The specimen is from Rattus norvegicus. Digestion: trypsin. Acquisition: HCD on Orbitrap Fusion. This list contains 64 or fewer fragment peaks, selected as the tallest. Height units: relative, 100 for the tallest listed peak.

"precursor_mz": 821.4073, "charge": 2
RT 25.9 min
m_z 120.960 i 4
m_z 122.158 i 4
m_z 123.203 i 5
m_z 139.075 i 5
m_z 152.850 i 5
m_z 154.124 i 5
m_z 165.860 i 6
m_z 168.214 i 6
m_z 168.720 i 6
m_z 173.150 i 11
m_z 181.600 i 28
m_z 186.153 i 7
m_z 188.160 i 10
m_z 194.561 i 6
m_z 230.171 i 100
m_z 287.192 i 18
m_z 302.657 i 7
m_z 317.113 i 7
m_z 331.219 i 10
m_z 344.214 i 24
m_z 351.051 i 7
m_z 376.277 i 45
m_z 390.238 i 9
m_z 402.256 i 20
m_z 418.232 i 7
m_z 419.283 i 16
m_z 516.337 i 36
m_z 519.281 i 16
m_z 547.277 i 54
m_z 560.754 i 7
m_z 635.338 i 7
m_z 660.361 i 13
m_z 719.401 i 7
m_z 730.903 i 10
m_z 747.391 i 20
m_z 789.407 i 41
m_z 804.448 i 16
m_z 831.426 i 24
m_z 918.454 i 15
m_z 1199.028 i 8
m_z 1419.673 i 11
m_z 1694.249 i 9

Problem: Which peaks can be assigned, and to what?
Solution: 376.277 -> y1 +K(tmt) | 287.192 -> b1 +(tmt)-G | 418.232 -> b2 +M | 547.277 -> b3 +E | 660.361 -> b4 +I | 747.391 -> b5 +S | 831.426 -> y5-CH4SO | 918.454 -> y6-CH4SO | 390.238 -> a2 | 519.281 -> a3 | 719.401 -> a5 | 789.407 -> parent-CH4SO²⁺ | 230.171 -> intact tag

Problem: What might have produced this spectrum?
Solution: (tmt)-GMEISPM(ox)C(cam)DK(tmt)
Reliability: 99%

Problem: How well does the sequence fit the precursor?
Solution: Compared with the calculated m/z (821.4062), the error amounts to +1.4 ppm.

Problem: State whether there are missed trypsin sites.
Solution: Zero missed sites.